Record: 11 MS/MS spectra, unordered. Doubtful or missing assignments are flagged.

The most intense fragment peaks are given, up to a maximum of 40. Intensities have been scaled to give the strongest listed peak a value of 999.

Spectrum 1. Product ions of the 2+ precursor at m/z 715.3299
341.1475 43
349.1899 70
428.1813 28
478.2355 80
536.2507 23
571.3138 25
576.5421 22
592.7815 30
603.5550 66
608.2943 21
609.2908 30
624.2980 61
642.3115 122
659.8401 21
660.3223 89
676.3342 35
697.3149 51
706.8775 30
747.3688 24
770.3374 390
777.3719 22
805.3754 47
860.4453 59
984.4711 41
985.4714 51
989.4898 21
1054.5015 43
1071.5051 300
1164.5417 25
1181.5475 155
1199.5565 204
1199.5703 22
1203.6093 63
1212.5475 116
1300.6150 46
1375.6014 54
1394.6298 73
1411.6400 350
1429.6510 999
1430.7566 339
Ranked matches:
#1 ETQSK(hib)YEEAMK, 90%
Backbone bonds with an ion: 7 of 10
Protein: Ankycorbin (Rai14, Q9EP71)
Protein positions: 488-498
Species: Mus musculus
Residues the ladder does not order: Y6-E7, A9-K11
Fragment matches: 349.19 = y_3, 478.24 = y_4, 770.34 = y_6, 984.47 = y_7, 1071.51 = y_8, 536.25 = y_8++, 1199.56 = y_9, 1300.62 = y_10, 660.32 = b_5, 1181.55 = y_9-H2O, 341.15 = b_3-H2O, 428.18 = b_4-H2O, 642.31 = b_5-H2O, 805.38 = b_6-H2O, 1429.65 = precursor, 985.47 = y_7 M+1

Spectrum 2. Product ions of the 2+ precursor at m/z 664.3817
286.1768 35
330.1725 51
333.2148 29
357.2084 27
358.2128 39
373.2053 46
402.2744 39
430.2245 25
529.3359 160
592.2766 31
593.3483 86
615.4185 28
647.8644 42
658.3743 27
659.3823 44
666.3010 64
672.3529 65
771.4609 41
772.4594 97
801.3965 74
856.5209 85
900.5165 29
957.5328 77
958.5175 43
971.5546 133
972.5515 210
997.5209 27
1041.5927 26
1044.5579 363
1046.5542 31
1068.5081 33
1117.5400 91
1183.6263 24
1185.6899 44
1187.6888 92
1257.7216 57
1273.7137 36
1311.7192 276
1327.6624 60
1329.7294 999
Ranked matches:
#1 AAK(hib)DGANIVIAAK, 40%
#2 none of these, 60%
Fragment matches: 402.27 = y_4, 856.52 = y_9, 971.55 = y_10, 1185.69 = y_11, 593.35 = y_11++, 357.21 = b_3

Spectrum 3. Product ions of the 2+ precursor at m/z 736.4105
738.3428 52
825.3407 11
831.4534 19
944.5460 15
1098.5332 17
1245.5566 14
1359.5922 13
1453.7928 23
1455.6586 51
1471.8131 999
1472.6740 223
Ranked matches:
#1 KAEAQIAAK(lac)NLDK, 25%
#2 KAEAQIAAKNLDK(lac), 10%
#3 none of these, 65%
Positional isomers that this scan does not fully resolve.
Fragment matches, assuming the first: 831.45 = y_7, 944.55 = y_8, 1471.81 = precursor

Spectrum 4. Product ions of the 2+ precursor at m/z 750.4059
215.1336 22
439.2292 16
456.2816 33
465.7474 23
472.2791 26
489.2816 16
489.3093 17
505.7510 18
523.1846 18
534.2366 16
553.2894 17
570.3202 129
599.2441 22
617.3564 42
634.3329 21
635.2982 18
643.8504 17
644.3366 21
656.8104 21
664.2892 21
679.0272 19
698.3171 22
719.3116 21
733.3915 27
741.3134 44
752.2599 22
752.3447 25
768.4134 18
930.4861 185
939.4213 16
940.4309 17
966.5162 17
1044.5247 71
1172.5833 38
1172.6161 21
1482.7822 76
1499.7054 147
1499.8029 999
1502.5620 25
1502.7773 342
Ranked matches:
#1 TIIQNPTDQQK(hib)K, 55%
#2 TIIQNPTDQQKK(hib), 35%
Positional isomers that this scan does not fully resolve.
Protein: Proliferation-associated protein 2G4 (Pa2g4, P50580)
Protein positions: 200-211
Species: Mus musculus
Fragment matches, assuming the first: 489.31 = y_3, 617.36 = y_4, 930.49 = y_7, 465.75 = y_7++, 1044.52 = y_8, 1172.58 = y_9, 215.13 = b_2, 456.28 = b_4, 570.32 = b_5, 768.41 = b_7, 472.28 = y_3-NH3, 634.33 = y_10-H2O++, 553.29 = b_5-NH3, 1499.80 = precursor

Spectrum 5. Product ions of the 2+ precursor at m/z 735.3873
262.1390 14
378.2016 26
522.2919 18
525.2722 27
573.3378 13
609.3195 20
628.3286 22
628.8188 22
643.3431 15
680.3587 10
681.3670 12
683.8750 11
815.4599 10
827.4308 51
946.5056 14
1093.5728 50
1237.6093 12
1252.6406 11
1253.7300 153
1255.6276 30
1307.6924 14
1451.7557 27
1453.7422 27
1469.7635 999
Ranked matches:
#1 TLNNK(lac)FASFIDK, 40%
#2 none of these, 60%
Fragment matches: 262.14 = y_2, 522.29 = y_4, 609.32 = y_5, 680.36 = y_6, 827.43 = y_7, 1255.63 = y_10, 628.33 = y_10++, 643.34 = b_5, 1237.61 = y_10-H2O, 1469.76 = precursor

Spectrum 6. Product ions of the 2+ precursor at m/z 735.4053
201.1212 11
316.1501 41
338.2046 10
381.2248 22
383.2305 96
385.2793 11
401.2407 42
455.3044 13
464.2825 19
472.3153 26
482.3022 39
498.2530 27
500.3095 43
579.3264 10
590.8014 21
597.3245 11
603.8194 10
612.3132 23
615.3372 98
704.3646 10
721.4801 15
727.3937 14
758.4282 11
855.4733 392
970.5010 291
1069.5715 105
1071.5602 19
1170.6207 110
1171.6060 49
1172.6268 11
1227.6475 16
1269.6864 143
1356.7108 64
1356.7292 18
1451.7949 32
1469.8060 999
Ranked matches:
#1 LSVTVDPK(hib)YHPK, 85%
#2 none of these, 15%
Backbone bonds with an ion: 8 of 11
Protein: Vigilin (Hdlbp, Q8VDJ3)
Protein positions: 1055-1066
Species: Mus musculus
Residues the ladder does not order: K8-Y9, H10-K12
Fragment matches: 381.22 = y_3, 758.43 = y_5, 855.47 = y_6, 970.50 = y_7, 1069.57 = y_8, 1170.62 = y_9, 1269.69 = y_10, 1356.71 = y_11, 201.12 = b_2, 401.24 = b_4, 500.31 = b_5, 615.34 = b_6, 383.23 = b_4-H2O, 482.30 = b_5-H2O, 597.32 = b_6-H2O, 472.32 = a_5, 1469.81 = precursor, 316.15 = internal-TVD, 612.31 = internal-PK(hib)YH

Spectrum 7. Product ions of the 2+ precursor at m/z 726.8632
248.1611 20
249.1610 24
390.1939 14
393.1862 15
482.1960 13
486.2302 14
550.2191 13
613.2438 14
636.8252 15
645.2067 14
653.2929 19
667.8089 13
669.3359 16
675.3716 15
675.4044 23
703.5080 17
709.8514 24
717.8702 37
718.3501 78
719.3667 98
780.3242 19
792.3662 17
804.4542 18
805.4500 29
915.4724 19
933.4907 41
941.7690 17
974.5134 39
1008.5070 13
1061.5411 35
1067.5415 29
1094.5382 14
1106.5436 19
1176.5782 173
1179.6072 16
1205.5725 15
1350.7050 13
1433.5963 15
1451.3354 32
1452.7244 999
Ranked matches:
#1 YIDQEELNK(lac)TK, 85%
#2 none of these, 15%
Backbone bonds with an ion: 6 of 10
Residues the ladder does not order: Y1-I2, L7-K9, T10-K11
Fragment matches: 248.16 = y_2, 675.40 = y_5, 804.45 = y_6, 933.49 = y_7, 1061.54 = y_8, 1176.58 = y_9, 1205.57 = b_9, 915.47 = y_7-H2O, 636.83 = y_10-NH3++, 249.16 = a_2, 718.35 = precursor-NH3++, 1452.72 = precursor

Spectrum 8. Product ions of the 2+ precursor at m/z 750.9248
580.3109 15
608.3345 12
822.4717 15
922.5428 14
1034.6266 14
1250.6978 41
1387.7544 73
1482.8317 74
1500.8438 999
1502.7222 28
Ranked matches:
#1 IHSEIVK(hib)QSVFK, 40%
#2 none of these, 60%
Fragment matches: 608.33 = y_5, 822.47 = y_6, 1034.63 = y_8, 1250.70 = y_10, 1387.75 = y_11, 580.31 = b_5, 1500.84 = precursor

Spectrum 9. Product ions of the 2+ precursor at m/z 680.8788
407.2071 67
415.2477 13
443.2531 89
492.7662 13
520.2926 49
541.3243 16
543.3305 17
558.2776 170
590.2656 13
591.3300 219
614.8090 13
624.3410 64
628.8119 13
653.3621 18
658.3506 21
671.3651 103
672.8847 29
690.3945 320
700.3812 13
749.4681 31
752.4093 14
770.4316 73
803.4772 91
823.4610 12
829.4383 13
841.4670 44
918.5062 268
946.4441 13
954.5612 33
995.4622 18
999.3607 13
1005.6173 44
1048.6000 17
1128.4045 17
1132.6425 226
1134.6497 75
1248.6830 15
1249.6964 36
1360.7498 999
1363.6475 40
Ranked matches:
#1 LDK(hib)DIVALMTR, 90%
Backbone bonds with an ion: 8 of 10
Protein: DNA topoisomerase 2-beta (Top2b, Q64511)
Protein positions: 240-250
Species: Mus musculus
Residues the ladder does not order: M9-R11
Fragment matches: 407.21 = y_3, 520.29 = y_4, 591.33 = y_5, 690.39 = y_6, 803.48 = y_7, 918.51 = y_8, 1132.64 = y_9, 624.34 = y_10++, 443.25 = b_3, 558.28 = b_4, 671.37 = b_5, 770.43 = b_6, 841.47 = b_7, 954.56 = b_8, 653.36 = b_5-H2O, 752.41 = b_6-H2O, 823.46 = b_7-H2O, 415.25 = a_3, 1360.75 = precursor

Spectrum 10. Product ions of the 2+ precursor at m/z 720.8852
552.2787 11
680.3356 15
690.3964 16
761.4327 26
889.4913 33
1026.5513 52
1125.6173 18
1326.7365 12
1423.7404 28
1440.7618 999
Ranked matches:
#1 DSIVHQAGMLK(hib)R, 35%
#2 none of these, 65%
Fragment matches: 690.40 = y_5, 761.43 = y_6, 889.49 = y_7, 1026.55 = y_8, 1125.62 = y_9, 552.28 = b_5, 680.34 = b_6, 1440.76 = precursor

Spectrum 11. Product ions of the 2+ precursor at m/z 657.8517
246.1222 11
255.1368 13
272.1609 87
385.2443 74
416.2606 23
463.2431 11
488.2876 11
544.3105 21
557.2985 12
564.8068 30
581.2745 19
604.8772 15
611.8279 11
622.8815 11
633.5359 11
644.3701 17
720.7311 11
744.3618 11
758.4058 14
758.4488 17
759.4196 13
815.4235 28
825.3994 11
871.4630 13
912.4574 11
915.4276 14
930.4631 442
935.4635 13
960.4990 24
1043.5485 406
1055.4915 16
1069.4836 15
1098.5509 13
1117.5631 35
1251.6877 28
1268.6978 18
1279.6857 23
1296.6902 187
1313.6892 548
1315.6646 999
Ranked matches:
#1 GK(hib)LDGNQDLIR, 90%
Backbone bonds with an ion: 5 of 10
Protein: Isocitrate dehydrogenase [NADP], mitochondrial (Idh2, P54071)
Protein positions: 383-393
Species: Mus musculus
Residues the ladder does not order: G1-K2, Q7-R11
Fragment matches: 644.37 = y_5, 758.41 = y_6, 815.42 = y_7, 930.46 = y_8, 1043.55 = y_9, 272.16 = b_2, 385.24 = b_3, 557.30 = b_5, 912.46 = y_8-H2O, 255.14 = b_2-NH3

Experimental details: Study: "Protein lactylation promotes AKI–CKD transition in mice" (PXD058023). organism=Mus musculus. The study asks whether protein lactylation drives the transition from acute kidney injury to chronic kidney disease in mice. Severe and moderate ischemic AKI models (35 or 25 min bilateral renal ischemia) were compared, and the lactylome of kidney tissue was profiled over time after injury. Digestion enzyme: trypsin. The instrument in this experiment was timsTOF Pro. These are deconvoluted peaks, so an ion of higher charge, the precursor included, can appear at its 1+ m/z.